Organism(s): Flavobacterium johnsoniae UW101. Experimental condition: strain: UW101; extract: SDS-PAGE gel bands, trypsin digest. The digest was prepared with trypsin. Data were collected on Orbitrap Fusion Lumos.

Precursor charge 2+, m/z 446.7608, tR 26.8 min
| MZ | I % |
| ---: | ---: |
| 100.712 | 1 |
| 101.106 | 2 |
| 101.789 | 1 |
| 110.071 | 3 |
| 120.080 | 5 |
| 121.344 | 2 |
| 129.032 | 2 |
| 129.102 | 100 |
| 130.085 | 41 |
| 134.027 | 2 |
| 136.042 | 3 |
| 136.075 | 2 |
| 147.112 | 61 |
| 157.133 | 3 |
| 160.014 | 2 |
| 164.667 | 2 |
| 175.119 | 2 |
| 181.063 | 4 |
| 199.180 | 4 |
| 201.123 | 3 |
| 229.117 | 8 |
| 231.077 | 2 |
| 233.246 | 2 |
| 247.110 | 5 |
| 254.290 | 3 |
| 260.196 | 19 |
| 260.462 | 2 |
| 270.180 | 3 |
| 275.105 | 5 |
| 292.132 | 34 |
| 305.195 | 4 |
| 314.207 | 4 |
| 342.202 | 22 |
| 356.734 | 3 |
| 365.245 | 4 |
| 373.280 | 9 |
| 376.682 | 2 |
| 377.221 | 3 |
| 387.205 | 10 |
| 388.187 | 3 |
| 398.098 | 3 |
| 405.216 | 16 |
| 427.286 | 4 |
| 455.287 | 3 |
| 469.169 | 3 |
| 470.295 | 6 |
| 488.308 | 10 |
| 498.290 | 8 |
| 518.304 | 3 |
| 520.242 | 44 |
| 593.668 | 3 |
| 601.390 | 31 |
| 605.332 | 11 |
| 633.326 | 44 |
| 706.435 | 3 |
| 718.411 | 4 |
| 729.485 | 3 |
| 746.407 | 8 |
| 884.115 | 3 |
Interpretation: FGSIDLLK (60%); FEKIDLK (30%)
Peak annotations, taking the likeliest candidate: 147.11 (y(1)+) | 260.20 (y(2)+) | 373.28 (y(3)+) | 488.31 (y(4)+) | 601.39 (y(5)+) | 292.13 (b(3)+) | 405.22 (b(4)+) | 520.24 (b(5)+) | 633.33 (b(6)+) | 746.41 (b(7)+) | 129.10 (y(1)-H2O+) | 130.09 (y(1)-NH3+) | 470.30 (y(4)-H2O+) | 387.21 (b(4)-H2O+) | 605.33 (a(6)+) | 718.41 (a(7)+) | 201.12 (SI internal) | 229.12 (ID internal) | 342.20 (IDL internal) | 455.29 (IDLL internal) | 101.11 (Imm-K) | 120.08 (Imm-F)